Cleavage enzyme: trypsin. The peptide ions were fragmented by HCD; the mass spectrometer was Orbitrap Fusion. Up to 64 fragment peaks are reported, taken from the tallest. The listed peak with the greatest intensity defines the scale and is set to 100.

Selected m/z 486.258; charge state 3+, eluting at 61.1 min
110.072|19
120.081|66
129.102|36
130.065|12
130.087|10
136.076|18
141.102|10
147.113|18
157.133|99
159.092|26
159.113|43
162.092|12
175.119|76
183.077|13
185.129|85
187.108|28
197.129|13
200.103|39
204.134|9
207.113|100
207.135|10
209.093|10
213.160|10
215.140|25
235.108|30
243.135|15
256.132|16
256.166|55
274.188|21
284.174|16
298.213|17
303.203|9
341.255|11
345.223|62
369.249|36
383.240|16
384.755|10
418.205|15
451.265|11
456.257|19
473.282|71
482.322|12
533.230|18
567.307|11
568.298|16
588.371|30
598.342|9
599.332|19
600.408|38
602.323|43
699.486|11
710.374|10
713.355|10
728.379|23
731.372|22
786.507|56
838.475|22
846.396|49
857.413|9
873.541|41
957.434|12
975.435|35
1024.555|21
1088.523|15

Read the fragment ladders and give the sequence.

With a charge of 3+, the precursor at m/z 486.258 amounts to 1455.752 Da as a neutral molecule.

Start at 19.018 (water plus a proton) and follow the y series from the C-terminus:
y1 175.119: +156.101 = R
y2 274.188: +99.069 = V
y3 345.223: +71.035 = A
y4 473.282: +128.059 = Q
y5 602.323: +129.041 = E
y6 731.372: +129.049 = E
y7 846.396: +115.024 = D
y8 975.435: +129.039 = E
y9 1088.523: +113.088 = L/I
The gap from the last y ion to the whole peptide (MH+) is 368.24, which corresponds to residues left unassigned

b series, N-terminal end first, starting from the mass of a proton (1.007):
b2 185.129: +184.122 = tentatively A + L/I, order unknown
b3 256.166: +71.037 = A
b4 369.249: +113.083 = L/I

Together the steps give <gap 184.122>ALLEDEEQAVR, with each open stretch written as its mass. Read L as L or I.

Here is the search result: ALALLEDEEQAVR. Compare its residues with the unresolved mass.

AL accounts for the 184.122 gap (calc. 184.121).
The whole peptide comes to 1455.757 Da, against 1455.752 measured.

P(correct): 0.99
Ion assignments: a2 at 157.13, y1 at 175.12, b2 at 185.13, internal QA at 200.10, internal LE-CO at 215.14, internal LE at 243.14, b3 at 256.17, y2 at 274.19, internal LAL at 298.21, a4 at 341.26, y3 at 345.22, b4 at 369.25, y4-NH3 at 456.26, y4 at 473.28, y5 at 602.32, y6-H2O at 713.36, y6 at 731.37, y7 at 846.40, y8-H2O at 957.43, y8 at 975.44, y9 at 1088.52